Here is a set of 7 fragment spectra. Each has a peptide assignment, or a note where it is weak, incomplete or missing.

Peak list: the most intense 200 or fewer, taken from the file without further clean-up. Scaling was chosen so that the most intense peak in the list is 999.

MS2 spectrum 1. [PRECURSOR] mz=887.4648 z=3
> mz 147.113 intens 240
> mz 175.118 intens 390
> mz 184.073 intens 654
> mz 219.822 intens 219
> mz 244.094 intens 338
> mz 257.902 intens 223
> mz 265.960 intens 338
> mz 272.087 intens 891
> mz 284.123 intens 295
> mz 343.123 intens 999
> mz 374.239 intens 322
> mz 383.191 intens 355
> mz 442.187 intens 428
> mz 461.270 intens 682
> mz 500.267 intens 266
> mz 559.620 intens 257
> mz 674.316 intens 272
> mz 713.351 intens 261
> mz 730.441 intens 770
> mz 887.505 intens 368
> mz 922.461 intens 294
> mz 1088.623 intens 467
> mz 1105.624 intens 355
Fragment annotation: no ion series assigned
Top candidate: no peptide assigned

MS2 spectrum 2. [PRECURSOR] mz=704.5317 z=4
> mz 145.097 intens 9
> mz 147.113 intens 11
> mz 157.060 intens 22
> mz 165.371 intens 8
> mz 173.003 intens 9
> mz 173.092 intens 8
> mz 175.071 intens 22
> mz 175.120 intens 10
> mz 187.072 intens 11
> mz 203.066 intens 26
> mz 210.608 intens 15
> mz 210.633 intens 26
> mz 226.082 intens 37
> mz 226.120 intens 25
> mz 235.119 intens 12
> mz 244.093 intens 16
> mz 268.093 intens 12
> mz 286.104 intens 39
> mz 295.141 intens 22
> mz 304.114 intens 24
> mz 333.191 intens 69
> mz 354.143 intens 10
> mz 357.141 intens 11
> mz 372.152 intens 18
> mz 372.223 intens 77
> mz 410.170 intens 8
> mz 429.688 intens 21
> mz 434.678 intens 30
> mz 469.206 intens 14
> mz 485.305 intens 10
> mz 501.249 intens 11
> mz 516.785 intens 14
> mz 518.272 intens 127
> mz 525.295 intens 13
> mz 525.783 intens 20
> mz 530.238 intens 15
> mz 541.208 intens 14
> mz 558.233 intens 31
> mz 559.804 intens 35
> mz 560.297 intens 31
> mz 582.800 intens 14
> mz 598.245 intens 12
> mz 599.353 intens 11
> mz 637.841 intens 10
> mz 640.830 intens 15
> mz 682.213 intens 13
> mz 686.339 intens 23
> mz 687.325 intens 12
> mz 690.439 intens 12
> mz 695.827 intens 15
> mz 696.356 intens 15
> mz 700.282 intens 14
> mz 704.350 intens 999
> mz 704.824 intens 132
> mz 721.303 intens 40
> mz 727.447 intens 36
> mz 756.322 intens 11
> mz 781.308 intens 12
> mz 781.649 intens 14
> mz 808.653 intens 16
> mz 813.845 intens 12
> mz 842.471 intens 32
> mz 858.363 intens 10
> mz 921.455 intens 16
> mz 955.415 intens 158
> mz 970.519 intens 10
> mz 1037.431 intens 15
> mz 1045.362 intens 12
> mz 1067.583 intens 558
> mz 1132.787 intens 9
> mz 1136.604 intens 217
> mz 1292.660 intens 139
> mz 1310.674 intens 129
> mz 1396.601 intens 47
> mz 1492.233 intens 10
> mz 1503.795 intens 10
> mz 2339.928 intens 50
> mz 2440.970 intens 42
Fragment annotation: no ion series assigned
Top candidate: unassigned

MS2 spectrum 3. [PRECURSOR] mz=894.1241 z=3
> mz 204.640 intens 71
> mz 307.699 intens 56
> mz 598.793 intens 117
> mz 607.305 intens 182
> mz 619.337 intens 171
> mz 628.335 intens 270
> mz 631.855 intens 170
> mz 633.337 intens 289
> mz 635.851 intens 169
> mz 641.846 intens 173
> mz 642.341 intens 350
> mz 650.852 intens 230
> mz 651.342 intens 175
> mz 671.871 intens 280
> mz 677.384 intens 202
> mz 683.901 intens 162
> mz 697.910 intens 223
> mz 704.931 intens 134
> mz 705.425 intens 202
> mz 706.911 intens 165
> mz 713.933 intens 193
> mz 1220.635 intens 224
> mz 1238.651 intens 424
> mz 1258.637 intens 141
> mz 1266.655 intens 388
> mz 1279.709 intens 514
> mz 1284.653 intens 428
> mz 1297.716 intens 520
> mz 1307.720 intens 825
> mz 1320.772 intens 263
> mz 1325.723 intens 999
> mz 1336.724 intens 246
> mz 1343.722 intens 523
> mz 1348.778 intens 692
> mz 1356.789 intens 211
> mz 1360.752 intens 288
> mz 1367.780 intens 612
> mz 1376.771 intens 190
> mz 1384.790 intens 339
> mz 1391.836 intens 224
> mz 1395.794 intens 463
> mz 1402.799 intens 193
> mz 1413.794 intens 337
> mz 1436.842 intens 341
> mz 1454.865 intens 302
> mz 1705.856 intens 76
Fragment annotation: no ion series assigned
Top candidate: unassigned

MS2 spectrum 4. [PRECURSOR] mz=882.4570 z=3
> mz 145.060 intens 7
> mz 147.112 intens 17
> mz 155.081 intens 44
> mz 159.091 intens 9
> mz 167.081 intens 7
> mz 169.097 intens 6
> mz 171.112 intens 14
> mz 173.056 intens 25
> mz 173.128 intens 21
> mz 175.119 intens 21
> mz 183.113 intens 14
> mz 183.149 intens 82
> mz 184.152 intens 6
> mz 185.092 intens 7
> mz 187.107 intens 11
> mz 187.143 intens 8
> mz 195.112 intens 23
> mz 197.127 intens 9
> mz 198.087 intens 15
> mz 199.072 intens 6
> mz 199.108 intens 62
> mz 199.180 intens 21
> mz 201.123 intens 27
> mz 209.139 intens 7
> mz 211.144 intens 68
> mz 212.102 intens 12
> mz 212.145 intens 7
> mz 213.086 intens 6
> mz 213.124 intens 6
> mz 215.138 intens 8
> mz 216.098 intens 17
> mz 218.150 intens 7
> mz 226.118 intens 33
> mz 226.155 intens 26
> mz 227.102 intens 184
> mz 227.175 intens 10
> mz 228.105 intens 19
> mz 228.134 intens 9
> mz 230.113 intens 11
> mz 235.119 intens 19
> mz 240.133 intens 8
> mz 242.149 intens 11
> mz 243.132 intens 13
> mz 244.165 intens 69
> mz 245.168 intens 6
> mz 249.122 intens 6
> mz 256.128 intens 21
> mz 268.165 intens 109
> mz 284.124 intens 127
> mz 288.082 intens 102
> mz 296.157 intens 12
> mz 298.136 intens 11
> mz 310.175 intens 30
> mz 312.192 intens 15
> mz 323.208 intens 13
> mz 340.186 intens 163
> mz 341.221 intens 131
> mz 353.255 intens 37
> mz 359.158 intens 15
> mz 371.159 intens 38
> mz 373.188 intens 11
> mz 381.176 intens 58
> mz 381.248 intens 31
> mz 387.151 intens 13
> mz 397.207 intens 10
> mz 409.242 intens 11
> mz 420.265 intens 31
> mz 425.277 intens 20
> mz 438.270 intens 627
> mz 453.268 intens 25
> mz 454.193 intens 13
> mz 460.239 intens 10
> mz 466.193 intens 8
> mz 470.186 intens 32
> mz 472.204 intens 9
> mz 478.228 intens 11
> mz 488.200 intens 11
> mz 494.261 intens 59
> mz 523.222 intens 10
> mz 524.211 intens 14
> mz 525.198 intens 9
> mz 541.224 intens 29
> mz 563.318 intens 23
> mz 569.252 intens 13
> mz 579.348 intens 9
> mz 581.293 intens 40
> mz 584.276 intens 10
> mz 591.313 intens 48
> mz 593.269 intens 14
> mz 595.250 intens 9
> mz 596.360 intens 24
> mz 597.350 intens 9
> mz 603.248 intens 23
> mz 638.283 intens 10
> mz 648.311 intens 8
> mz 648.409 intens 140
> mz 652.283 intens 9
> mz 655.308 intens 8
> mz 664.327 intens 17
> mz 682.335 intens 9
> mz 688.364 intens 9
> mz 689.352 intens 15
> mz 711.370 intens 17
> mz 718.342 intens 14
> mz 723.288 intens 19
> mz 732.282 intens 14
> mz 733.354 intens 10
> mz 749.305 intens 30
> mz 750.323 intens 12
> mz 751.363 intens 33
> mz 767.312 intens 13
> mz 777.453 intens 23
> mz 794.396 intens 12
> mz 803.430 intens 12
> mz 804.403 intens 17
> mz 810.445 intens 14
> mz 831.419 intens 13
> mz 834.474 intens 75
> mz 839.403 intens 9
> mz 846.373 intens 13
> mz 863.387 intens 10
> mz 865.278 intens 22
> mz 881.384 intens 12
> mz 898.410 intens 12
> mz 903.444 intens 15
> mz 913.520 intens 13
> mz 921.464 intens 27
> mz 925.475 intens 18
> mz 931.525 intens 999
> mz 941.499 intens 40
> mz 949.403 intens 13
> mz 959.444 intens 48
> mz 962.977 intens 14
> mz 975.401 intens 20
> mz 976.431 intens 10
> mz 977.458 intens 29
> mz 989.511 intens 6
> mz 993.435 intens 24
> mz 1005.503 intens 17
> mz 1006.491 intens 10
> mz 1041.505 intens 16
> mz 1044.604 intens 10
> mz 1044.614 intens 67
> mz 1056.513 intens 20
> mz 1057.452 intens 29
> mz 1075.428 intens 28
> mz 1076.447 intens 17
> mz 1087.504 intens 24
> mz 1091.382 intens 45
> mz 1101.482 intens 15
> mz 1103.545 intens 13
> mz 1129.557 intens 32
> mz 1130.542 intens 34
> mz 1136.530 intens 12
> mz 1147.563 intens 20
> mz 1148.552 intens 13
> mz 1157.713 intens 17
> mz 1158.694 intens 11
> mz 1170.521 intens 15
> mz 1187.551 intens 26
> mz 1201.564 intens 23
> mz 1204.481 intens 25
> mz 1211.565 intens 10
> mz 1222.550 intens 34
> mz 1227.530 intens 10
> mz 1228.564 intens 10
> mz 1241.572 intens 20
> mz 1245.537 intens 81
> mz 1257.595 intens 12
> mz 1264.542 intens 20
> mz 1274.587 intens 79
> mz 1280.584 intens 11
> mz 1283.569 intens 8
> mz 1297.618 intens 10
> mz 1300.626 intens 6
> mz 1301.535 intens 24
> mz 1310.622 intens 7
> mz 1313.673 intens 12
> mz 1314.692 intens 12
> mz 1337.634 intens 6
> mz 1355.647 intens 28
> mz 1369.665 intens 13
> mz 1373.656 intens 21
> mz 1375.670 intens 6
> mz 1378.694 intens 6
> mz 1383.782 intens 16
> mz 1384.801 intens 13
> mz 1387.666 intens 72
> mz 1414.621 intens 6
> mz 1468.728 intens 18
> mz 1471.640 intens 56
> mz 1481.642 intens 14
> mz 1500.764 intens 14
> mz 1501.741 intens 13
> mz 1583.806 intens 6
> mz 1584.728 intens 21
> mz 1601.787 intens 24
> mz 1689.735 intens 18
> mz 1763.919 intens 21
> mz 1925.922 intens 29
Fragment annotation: no ion series assigned
Top candidate: unidentified

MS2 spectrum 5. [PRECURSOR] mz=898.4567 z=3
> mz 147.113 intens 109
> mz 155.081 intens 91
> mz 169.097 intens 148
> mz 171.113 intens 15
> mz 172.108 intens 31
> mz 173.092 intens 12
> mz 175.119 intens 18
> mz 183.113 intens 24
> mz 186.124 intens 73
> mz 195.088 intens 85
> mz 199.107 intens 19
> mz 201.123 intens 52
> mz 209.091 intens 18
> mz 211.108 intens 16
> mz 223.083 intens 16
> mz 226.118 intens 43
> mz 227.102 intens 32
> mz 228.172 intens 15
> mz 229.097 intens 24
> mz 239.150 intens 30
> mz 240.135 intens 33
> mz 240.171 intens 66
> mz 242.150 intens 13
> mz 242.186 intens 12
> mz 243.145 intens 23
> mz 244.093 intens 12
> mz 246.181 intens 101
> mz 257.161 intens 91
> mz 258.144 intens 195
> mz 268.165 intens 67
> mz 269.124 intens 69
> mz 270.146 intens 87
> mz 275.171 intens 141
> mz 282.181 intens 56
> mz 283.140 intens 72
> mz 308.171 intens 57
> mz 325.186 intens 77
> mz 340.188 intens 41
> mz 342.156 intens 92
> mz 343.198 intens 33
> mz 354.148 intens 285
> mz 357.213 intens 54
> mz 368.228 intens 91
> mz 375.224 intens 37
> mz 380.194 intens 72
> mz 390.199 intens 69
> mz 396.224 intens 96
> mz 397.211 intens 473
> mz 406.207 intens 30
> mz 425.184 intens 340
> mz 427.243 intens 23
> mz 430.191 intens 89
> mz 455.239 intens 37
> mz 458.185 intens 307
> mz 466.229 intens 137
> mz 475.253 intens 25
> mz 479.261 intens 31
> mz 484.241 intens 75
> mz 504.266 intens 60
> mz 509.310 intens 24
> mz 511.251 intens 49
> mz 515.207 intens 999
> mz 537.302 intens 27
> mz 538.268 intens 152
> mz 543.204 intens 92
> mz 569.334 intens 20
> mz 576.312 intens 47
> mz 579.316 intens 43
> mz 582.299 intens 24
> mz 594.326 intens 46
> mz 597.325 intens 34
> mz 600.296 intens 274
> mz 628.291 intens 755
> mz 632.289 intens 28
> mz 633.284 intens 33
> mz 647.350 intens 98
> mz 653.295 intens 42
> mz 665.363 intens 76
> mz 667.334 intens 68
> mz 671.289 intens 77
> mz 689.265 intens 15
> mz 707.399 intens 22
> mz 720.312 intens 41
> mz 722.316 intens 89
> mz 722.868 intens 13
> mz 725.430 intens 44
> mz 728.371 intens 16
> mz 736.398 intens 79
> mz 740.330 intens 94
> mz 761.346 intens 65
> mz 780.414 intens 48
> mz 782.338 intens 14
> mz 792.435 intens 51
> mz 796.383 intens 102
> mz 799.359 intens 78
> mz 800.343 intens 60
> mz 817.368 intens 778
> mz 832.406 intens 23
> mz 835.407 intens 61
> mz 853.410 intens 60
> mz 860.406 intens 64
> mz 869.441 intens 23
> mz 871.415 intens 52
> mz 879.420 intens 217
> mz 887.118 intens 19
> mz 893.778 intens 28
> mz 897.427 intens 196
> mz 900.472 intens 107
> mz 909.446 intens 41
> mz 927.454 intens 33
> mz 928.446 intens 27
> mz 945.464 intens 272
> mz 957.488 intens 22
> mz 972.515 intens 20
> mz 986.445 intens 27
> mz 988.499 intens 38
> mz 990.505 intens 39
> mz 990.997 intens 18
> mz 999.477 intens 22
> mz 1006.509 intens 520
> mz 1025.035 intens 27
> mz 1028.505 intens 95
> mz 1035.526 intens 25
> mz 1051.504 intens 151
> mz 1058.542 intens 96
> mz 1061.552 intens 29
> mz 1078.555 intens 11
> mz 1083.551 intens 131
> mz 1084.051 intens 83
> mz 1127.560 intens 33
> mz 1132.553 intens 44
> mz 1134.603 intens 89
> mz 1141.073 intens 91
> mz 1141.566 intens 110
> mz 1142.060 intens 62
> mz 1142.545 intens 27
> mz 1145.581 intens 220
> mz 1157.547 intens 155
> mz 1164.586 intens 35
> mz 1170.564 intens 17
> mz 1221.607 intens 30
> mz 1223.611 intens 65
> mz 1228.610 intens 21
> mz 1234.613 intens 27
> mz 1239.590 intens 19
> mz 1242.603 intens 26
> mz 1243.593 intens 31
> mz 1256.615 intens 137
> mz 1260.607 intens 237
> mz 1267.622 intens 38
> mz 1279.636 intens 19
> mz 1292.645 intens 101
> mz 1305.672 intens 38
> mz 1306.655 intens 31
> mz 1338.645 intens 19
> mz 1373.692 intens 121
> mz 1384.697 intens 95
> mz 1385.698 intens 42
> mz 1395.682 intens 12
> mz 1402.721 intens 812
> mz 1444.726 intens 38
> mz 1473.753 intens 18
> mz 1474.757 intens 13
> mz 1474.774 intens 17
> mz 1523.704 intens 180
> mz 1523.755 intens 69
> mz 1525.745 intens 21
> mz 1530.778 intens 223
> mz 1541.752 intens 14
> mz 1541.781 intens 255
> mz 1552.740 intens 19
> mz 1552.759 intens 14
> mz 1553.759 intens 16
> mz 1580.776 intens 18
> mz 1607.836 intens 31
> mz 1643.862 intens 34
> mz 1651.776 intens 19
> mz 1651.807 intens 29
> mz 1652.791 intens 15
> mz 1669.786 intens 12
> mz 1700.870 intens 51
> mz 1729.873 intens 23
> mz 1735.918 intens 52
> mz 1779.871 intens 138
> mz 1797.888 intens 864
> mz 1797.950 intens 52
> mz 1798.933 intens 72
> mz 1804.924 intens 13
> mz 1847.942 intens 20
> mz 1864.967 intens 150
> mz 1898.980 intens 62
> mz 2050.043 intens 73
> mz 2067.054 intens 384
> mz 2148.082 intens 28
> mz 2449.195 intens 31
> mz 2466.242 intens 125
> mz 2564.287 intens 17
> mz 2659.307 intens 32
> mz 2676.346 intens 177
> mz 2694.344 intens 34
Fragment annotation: no ion series assigned
Top candidate: no peptide assigned

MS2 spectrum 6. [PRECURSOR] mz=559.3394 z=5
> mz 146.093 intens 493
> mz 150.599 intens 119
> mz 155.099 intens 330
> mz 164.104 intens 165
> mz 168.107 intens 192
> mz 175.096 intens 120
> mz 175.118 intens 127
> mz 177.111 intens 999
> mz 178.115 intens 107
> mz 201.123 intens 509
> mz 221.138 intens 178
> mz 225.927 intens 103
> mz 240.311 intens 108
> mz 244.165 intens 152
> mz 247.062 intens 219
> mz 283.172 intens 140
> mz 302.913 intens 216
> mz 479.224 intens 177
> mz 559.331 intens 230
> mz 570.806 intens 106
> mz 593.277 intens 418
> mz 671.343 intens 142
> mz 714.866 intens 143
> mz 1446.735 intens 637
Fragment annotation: no ion series assigned
Top candidate: unassigned

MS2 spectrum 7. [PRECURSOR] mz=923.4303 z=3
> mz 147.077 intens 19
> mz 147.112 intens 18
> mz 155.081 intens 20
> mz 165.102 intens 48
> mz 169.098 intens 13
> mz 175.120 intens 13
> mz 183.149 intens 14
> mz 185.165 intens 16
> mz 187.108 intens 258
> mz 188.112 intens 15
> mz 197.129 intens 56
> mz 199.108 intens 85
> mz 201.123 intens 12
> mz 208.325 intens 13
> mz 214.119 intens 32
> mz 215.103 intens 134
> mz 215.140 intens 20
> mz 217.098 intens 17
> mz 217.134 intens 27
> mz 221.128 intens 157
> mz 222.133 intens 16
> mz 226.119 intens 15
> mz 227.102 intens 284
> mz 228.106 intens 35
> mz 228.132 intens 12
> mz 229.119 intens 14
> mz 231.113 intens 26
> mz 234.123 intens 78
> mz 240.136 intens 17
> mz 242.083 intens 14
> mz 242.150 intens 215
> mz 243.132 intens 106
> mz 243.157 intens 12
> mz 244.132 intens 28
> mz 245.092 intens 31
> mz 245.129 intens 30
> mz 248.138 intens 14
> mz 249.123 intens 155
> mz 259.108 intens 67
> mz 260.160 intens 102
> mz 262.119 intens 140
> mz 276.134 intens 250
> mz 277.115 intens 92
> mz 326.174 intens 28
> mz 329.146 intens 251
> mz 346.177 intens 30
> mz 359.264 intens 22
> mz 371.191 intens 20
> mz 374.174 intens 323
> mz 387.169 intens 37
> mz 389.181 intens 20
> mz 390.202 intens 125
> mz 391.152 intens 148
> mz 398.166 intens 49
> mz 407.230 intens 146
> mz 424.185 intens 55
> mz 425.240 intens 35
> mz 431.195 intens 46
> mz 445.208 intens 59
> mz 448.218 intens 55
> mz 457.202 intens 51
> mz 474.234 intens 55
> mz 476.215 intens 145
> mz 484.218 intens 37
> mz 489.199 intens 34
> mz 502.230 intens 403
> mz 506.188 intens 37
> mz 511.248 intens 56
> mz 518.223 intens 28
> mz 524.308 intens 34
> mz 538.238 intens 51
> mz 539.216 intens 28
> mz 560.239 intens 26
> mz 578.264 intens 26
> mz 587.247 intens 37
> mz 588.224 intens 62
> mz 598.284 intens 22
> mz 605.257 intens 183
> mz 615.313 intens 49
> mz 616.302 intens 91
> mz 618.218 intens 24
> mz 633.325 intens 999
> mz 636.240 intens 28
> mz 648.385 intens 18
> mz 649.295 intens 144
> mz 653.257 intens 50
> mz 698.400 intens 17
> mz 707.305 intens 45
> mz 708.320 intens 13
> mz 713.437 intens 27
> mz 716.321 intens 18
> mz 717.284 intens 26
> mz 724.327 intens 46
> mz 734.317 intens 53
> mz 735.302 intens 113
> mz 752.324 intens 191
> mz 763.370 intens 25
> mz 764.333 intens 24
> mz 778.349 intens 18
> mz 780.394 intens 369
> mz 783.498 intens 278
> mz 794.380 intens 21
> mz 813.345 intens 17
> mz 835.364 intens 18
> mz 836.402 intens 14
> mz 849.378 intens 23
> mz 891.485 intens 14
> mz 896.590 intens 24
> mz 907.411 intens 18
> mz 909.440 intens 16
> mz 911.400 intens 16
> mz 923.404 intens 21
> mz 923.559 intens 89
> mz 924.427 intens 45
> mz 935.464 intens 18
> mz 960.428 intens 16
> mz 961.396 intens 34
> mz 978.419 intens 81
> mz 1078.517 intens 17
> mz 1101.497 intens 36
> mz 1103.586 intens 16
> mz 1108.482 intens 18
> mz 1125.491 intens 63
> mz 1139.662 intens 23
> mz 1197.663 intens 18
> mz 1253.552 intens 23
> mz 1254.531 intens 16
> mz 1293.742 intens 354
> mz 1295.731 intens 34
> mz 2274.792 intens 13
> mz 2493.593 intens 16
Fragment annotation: no ion series assigned
Top candidate: no confident match

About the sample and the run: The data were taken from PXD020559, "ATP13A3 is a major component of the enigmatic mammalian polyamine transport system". Sampled organism(s): Cricetulus griseus. The study asks why mutant Chinese hamster ovary cells (CHO-MG) take up less polyamine and resist the polyamine synthesis inhibitor MGBG. Label-free membrane proteomics compared four biological replicates each of wild-type CHO and CHO-MG cells, alongside genome sequencing and knockdown or complementation of ATP13A3. For digestion, trypsin was used. Acquired on Q Exactive HF. Note that fragments of known charge are reported as if singly charged.